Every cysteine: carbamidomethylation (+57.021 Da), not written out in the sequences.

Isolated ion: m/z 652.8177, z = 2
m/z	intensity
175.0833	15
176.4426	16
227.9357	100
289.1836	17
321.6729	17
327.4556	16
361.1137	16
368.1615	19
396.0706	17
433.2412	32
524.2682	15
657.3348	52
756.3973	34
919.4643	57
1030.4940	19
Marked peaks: b4-H2O at 368.1615 | y5 at 433.2412 | y10²⁺ at 524.2682 | y7 at 657.3348 | y8 at 756.3973 | y9 at 919.4643 | y10-NH3 at 1030.4940
Candidate peptides:
1. EGAQYVSHGATGK | 90%
Modified residues: none
Molecular formula: C55H85N17O20
Theoretical neutral mass: 1303.6157 Da
Precursor error: +4.0 ppm
Intensity explained: 52%
Backbone bonds with an ion: 5 of 12
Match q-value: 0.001
Observed mass: 1303.621 Da
Residues the ladder does not order: E1-A3, S7-H8, G9-K13

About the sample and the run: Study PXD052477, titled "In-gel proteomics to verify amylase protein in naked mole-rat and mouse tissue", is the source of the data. The study's record names Mus musculus and Heterocephalus glaber. The study asks how naked mole-rat hearts handle glycogen under anoxia and whether amylase protein is present in naked mole-rat and mouse organs. Heart, liver and brain homogenates from both species were separated by SDS-PAGE, and bands in the expected amylase size ranges were excised and analysed by proteomics to verify amylase. Recorded for this sample: extract: in-gel tryptic digest. Peptides were produced with trypsin as the protease. Data were collected with HCD fragmentation on Orbitrap Exploris 480.